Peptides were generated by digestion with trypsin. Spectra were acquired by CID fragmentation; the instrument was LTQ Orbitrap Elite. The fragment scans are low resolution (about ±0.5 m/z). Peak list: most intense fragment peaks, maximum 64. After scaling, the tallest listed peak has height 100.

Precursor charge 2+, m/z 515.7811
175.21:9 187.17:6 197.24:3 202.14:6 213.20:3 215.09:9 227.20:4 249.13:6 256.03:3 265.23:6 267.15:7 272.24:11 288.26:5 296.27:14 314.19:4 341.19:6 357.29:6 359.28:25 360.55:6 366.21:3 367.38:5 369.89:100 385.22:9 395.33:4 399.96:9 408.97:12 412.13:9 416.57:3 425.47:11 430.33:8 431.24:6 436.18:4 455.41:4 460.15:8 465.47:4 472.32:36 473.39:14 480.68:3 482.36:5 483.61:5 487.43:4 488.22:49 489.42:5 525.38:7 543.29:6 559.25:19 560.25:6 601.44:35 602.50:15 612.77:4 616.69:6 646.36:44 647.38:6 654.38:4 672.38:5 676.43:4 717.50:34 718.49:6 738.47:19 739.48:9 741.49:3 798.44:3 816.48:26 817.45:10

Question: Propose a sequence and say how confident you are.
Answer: LTVASAESPR - 0.99

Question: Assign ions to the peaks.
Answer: 175.21 y1+; 187.17 a2+; 197.24 b2-H2O+; 215.09 b2+; 272.24 y2+; 296.27 b3-H2O+; 314.19 b3+; 341.19 y3-H2O+; 357.29 a4+; 359.28 y3+; 367.38 b4-H2O+; 385.22 b4+; 399.96 y8-H2O++; 408.97 y8++; 472.32 b5+; 473.39 b5+ M+1; 488.22 y4+; 525.38 b6-H2O+; 543.29 b6+; 559.25 y5+; 560.25 y5+ M+1; 646.36 y6+; 647.38 y6+ M+1; 654.38 b7-H2O+; 672.38 b7+; 717.50 y7+; 718.49 y7+ M+1; 741.49 b8-H2O+; 798.44 y8-H2O+; 816.48 y8+; 817.45 y8+ M+1

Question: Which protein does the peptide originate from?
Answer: Non-ribosomal peptide synthase MxcG (MXAN_3643, Q1D693, Myxococcus xanthus), residues 1072 to 1081.

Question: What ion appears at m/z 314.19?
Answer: The peak at m/z 314.19 is assigned to b3+, which represents the first 3 residues (LTV), charge 1+.

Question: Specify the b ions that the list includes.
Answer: b2, b3, b4, b5, b6 and b7.